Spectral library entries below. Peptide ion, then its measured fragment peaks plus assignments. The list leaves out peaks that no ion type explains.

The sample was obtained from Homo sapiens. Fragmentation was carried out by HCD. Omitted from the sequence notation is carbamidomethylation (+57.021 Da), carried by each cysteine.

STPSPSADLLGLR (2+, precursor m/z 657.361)
	MZ 161.092 INT 12 = a2
	MZ 175.120 INT 13 = y1
	MZ 189.088 INT 9 = b2
	MZ 258.147 INT 3 = a3
	MZ 268.132 INT 2 = b3-H2O
	MZ 288.204 INT 7 = y2
	MZ 345.227 INT 12 = y3
	MZ 355.163 INT 3 = b4-H2O
	MZ 371.158 INT 5 = int(PSAD)
	MZ 458.310 INT 6 = y4
	MZ 471.277 INT 100 = y9++
	MZ 514.797 INT 10 = y10++
	MZ 563.321 INT 23 = y11++
	MZ 571.395 INT 13 = y5
	MZ 648.360 INT 3 = precursor-H2O++
	MZ 686.423 INT 11 = y6
	MZ 757.466 INT 14 = y7
	MZ 844.492 INT 21 = y8
	MZ 941.547 INT 73 = y9
	MZ 1028.578 INT 16 = y10
	MZ 1125.635 INT 18 = y11
Est. probability: 0.99